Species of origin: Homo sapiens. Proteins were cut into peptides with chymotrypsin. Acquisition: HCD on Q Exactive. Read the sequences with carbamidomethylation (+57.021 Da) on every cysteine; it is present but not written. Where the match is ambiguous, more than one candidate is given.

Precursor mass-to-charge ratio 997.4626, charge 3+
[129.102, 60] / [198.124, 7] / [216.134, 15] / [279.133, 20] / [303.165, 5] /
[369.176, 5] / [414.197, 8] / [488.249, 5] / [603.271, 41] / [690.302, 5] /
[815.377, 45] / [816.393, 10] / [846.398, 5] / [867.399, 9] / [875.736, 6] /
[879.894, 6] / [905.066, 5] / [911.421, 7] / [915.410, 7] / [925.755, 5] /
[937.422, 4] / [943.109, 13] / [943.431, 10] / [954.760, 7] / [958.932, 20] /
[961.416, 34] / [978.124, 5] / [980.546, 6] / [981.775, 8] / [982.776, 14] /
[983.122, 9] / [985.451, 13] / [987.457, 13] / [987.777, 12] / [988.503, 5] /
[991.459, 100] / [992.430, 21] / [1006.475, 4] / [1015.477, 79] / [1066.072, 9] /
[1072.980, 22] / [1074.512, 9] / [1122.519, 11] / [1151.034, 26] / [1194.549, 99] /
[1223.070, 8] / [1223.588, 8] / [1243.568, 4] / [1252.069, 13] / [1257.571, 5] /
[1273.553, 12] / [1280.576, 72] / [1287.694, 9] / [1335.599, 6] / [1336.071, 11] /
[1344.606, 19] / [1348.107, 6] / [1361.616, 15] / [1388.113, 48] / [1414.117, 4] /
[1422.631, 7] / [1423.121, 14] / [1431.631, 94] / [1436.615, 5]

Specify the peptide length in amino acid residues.
29 residues in total.

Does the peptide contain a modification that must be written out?
Nope.

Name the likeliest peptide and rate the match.
KSSQGDSGVDLSAESRESSATSSQRSSPY, probable, 90%

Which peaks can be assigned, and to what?
b2-H2O	198.124
b2	216.134
y2	279.133
b3	303.165
y6 2+	369.176
b4-NH3	414.197
b5	488.249
b6	603.271
b7	690.302
y15 2+	815.377
b9	846.398
b17 2+	867.399
y16 2+	879.894
y8	911.421
y17 2+	915.410
y28 3+	954.760
y18 2+	958.932
b10	961.416
precursor-H2O 3+	991.459
y19-H2O 2+	1006.475
y19 2+	1015.477
y20 2+	1072.980
b11	1074.512
y21 2+	1122.519
y22 2+	1151.034
y23 2+	1194.549
y24-NH3 2+	1243.568
y24 2+	1252.069
y12	1257.571
y25 2+	1280.576
y26-H2O 2+	1335.599
y26-NH3 2+	1336.071
y26 2+	1344.606
b27-NH3 2+	1348.107
b14	1361.616
y27 2+	1388.113
y28-H2O 2+	1422.631
y28-NH3 2+	1423.121
y28 2+	1431.631